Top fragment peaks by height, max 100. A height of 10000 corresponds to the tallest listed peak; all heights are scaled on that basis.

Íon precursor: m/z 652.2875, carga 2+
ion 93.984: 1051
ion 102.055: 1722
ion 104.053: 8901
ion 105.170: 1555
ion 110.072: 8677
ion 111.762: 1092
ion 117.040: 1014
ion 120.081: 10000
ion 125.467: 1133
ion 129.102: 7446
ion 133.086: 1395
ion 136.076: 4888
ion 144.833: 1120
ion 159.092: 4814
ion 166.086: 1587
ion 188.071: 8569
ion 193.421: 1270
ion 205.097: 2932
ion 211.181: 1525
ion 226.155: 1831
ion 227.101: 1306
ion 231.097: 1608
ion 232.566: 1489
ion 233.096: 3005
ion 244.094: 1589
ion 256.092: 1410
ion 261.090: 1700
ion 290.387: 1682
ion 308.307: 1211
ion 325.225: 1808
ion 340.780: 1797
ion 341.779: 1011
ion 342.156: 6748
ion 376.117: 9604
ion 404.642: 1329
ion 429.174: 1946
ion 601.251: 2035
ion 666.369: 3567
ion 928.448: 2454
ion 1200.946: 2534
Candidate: MEDMMPKVHW (firm)
Molecular formula: C57H86N14O15S3
Calculated monoisotopic mass: 1302.5559 Da
Bonds covered: 5 of 9
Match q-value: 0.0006
Neutral mass: 1302.560 Da
Residues the ladder does not order: M1-E2, P6-V8
Peak annotations: b3 (376.117), immonium M (104.053), immonium H (110.072), y2 (342.156), immonium W (159.092), y5 (666.369), a2 (233.096), y1 (205.097), y7 (928.448), int(PK) (226.155), int(PKV) (325.225), immonium E (102.055), b2 (261.090)

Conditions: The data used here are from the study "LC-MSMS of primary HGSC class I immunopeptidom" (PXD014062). The biological source of the sample is Homo sapiens. Survey of the MHC class I immunopeptidome of primary high-grade serous ovarian cancer tumors to find tumor-specific antigens, including those from non-exonic and aberrantly expressed sequences. Each tumor was analysed separately, with some tumors injected twice; there are no treatment or control groups. Experimental condition: material: ovarian tumor tissue; clinical group: high-grade serous ovarian carcinoma; extract: MHC class I immunoprecipitated peptides (W6/32). Enzyme: none (no digestion step). Spectra from Q Exactive HF.